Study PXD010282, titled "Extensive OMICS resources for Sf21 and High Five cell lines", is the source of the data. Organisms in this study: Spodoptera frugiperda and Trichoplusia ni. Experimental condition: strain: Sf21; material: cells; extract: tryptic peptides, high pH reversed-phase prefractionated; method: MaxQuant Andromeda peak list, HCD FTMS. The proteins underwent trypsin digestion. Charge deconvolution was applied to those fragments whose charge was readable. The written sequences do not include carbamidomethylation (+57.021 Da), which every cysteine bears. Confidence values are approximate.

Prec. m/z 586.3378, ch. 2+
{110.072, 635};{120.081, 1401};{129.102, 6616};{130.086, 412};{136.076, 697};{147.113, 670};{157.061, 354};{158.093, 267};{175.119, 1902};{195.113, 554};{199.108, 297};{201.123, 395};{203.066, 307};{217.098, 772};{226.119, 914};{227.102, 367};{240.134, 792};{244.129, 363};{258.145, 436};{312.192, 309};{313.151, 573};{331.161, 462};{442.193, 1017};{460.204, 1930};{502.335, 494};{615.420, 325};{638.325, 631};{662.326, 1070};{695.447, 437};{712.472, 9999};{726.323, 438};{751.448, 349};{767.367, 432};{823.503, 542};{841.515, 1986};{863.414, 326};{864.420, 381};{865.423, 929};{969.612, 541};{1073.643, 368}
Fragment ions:
175.119 y1
502.335 y4
615.420 y5
712.472 y6
841.515 y7
969.612 y8
203.066 b2
331.161 b3
460.204 b4
158.093 y1-NH3
695.447 y6-NH3
823.503 y7-H2O
313.151 b3-H2O
442.193 b4-H2O
199.108 internal EP-CO
227.102 internal EP
240.134 internal KE-H2O
244.129 internal DK
258.145 internal KE
312.192 internal PLT
Best match: SDKEPLTLLR
Confidence: 99%
Mods: none
Molecular formula: C51H90N14O17
Precursor mass error: +0.2 ppm
Matched intensity: 56%
Backbone bonds with an ion: 6 of 9